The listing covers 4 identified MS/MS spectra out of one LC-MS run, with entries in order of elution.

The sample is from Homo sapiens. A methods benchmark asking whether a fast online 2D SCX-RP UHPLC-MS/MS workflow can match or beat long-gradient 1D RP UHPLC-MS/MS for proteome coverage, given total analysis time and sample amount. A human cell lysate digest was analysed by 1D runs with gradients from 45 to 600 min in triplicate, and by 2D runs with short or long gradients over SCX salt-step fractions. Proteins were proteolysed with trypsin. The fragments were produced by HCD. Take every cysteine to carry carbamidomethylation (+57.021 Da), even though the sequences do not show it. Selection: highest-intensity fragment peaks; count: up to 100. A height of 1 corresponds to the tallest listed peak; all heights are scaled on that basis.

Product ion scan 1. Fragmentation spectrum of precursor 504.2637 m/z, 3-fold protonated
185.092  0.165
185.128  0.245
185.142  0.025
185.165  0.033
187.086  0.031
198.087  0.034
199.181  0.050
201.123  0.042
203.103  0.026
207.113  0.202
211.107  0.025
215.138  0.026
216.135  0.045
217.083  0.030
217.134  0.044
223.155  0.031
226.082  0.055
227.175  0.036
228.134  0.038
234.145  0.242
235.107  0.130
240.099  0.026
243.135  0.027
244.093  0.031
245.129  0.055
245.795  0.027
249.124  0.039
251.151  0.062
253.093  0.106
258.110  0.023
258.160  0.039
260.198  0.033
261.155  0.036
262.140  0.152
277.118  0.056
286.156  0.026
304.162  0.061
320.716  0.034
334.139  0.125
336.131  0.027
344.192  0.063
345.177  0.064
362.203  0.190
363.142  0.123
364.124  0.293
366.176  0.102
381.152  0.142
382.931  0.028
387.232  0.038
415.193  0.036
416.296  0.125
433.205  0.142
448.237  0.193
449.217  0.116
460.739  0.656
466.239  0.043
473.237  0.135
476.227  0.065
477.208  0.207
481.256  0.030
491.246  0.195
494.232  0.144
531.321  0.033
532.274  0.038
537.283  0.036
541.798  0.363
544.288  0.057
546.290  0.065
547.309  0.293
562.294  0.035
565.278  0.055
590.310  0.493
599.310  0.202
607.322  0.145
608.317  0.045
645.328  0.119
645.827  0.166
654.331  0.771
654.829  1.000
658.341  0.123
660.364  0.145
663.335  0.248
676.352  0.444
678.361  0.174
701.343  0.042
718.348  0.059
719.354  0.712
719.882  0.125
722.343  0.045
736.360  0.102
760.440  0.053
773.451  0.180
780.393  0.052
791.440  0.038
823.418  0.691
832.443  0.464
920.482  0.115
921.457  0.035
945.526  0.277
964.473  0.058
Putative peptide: AIQDHLLEVEQSK isolated at M+1 (90%)
Observed mass: 1509.769 Da (M+1 peak)
Ions assigned:
185.128	b2
199.181	internal LL-CO
215.138	internal LE-CO
216.135	y2-H2O
223.155	internal HL-CO
227.175	internal LL
234.145	y2
240.099	internal EQ-H2O
243.135	internal LE
244.093	internal QD
251.151	internal HL
253.093	internal DH
258.110	internal EQ
344.192	y3-H2O
345.177	y3-NH3
362.203	y3
366.176	internal DHL
381.152	internal QDH
460.739	b8 2+
473.237	y4-H2O
491.246	y4
494.232	internal IQDH
541.798	y9 2+
565.278	b5
590.310	y5
599.310	y10 2+
654.331	y11-H2O 2+
654.829	y11-NH3 2+
663.335	y11 2+
678.361	b6
701.343	y6-H2O
719.354	y6
719.882	y12 2+
791.440	b7
832.443	y7
920.482	b8
945.526	y8

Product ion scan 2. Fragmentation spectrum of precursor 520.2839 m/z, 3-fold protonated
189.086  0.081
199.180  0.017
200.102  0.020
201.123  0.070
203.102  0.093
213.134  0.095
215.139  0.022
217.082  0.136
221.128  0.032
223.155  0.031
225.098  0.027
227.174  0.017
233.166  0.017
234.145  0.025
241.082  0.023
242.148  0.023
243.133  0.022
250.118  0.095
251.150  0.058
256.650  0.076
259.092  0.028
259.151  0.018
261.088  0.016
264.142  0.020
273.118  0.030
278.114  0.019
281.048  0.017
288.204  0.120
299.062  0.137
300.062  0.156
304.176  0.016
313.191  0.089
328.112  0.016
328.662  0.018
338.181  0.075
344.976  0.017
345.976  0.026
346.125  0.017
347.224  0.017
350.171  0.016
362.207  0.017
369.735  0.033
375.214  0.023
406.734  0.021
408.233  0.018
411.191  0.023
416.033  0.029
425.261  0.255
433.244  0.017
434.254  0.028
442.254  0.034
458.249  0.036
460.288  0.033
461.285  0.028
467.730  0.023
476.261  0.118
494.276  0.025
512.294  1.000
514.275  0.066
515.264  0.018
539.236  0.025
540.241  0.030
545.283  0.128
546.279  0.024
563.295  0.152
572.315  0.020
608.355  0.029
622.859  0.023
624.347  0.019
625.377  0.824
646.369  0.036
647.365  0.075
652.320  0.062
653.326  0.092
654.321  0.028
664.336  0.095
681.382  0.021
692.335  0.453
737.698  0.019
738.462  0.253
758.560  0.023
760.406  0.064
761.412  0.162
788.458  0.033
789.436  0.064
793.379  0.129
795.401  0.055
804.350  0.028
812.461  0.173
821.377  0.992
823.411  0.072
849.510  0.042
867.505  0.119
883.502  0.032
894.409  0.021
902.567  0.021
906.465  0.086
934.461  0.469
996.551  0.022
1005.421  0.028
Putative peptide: RFATSEELLSHLR (99%)
Error: +2.3 ppm
Observed mass: 1557.830 Da
Ions assigned:
189.086	internal TS
199.180	internal LL-CO
201.123	internal LS
213.134	y3 2+
215.139	internal EL-CO
217.082	internal SE
223.155	internal HL-CO
225.098	internal SH
227.174	internal LL
241.082	internal EE-H2O
243.133	internal EL
251.150	internal HL
256.650	y4 2+
259.092	internal EE
288.204	y2
304.176	b2
313.191	y5 2+
328.112	internal SEE-H2O
338.181	internal LSH
346.125	internal SEE
369.735	y6 2+
375.214	b3
408.233	y3-NH3
411.191	b7 2+
425.261	y3
434.254	y7 2+
458.249	b4-H2O
467.730	b8 2+
476.261	b4
512.294	y4
514.275	p-H2O 3+
545.283	b5-H2O
563.295	b5
608.355	y5-NH3
625.377	y5
664.336	a6
692.335	b6
738.462	y6
793.379	a7
804.350	b7-NH3
821.377	b7
867.505	y7
906.465	a8
934.461	b8
996.551	y8

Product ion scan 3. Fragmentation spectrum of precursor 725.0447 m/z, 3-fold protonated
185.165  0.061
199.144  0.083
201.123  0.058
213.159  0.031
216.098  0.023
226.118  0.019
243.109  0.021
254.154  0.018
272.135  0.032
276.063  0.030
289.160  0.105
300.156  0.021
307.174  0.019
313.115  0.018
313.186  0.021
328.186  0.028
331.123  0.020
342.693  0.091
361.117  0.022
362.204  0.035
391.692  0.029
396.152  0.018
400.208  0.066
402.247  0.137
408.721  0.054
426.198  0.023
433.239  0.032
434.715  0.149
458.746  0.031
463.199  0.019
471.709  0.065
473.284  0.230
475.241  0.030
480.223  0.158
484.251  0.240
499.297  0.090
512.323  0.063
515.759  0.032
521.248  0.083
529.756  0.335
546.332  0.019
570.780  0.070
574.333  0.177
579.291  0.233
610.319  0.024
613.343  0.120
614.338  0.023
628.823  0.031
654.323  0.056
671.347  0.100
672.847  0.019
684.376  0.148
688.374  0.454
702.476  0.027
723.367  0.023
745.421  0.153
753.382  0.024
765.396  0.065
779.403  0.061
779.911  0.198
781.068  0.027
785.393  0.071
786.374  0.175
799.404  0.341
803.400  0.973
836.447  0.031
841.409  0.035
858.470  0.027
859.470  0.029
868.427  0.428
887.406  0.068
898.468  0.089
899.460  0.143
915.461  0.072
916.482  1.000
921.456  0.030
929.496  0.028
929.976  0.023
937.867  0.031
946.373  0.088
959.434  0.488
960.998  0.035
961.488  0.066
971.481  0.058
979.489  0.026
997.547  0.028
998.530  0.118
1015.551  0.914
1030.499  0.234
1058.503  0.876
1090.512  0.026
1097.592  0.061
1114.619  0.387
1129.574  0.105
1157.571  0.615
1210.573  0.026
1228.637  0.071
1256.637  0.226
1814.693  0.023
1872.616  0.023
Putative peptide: RLTQNADCVVVLDNTALNR isolated at M+1 (90%)
Observed mass: 2172.112 Da (M+1 peak)
Ions assigned:
185.165	internal VL-CO
199.144	internal VV
213.159	internal VL
216.098	internal NT
243.109	internal QN
272.135	y2-NH3
276.063	internal DC
289.160	y2
307.174	b5 2+
313.115	internal DNT-H2O
328.186	internal VLD
331.123	internal DNT
342.693	b6 2+
391.692	b7-NH3 2+
400.208	b7 2+
402.247	y3
458.746	y8 2+
471.709	b8-NH3 2+
473.284	y4
480.223	b8 2+
499.297	b4
521.248	b9-NH3 2+
529.756	b9 2+
570.780	b10-NH3 2+
574.333	y5
579.291	b10 2+
613.343	b5
628.823	b11 2+
671.347	y6-NH3
684.376	b6
688.374	y6
785.393	y7-H2O
786.374	y7-NH3
799.404	b7
803.400	y7
841.409	b15-H2O 2+
898.468	y8-H2O
899.460	y8-NH3
916.482	y8
959.434	b8
997.547	y9-H2O
998.530	y9-NH3
1015.551	y9
1058.503	b9
1097.592	y10-NH3
1114.619	y10
1129.574	a10
1157.571	b10
1228.637	a11
1256.637	b11

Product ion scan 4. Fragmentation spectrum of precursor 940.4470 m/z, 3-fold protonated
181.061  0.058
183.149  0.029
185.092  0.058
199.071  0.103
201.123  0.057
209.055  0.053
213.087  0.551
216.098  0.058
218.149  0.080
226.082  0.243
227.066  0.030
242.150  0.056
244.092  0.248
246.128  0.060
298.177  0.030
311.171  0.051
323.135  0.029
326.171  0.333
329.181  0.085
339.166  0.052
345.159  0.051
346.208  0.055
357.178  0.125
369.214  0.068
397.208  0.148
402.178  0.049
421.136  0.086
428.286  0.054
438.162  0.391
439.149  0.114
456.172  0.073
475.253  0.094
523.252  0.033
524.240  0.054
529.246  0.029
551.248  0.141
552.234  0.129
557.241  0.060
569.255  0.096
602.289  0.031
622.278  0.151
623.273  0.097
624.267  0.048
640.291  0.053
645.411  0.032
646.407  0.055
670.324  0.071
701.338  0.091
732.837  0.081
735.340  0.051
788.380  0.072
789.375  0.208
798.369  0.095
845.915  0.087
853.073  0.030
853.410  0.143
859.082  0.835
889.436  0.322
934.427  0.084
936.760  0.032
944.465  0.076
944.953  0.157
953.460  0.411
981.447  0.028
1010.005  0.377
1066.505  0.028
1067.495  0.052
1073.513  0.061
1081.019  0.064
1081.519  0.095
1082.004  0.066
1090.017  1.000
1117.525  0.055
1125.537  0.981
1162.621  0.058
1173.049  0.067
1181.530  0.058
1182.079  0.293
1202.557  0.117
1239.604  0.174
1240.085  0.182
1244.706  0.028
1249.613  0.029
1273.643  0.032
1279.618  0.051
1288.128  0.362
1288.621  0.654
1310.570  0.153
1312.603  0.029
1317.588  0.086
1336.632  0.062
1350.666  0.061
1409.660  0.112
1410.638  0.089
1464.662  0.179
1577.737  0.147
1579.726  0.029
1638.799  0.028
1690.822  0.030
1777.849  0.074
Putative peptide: ENPDLACLQSIIFDEERSPEEQAK isolated at M+1 (90%)
Observed mass: 2818.319 Da (M+1 peak)
Ions assigned:
185.092	internal SP
201.123	y2-NH3
213.087	internal PD
216.098	a2
218.149	y2
226.082	b2-H2O
227.066	b2-NH3
242.150	internal LQ
244.092	b2
323.135	b3-H2O
326.171	internal PDL
329.181	y3-NH3
345.159	internal LAC
346.208	y3
397.208	internal PDLA
402.178	internal CLQ
438.162	b4-H2O
439.149	b4-NH3
456.172	b4
475.253	y4
551.248	b5-H2O
552.234	b5-NH3
557.241	internal PDLAC
569.255	b5
622.278	b6-H2O
623.273	b6-NH3
640.291	b6
670.324	internal PDLACL
701.338	y6
732.837	y12 2+
788.380	y7
789.375	y13 2+
845.915	y14 2+
859.082	y22 3+
889.436	y15 2+
934.427	p-NH3 3+
944.465	y8
944.953	y16-NH3 2+
953.460	y16 2+
1010.005	y17 2+
1073.513	y9
1081.019	y18-H2O 2+
1081.519	y18-NH3 2+
1090.017	y18 2+
1125.537	y19 2+
1182.079	y20 2+
1202.557	y10
1239.604	y21 2+
1279.618	y22-NH3 2+
1288.128	y22 2+
1288.621	y22 2+ isotope
1317.588	y11
1409.660	p 2+
1464.662	y12
1577.737	y13
1690.822	y14
1777.849	y15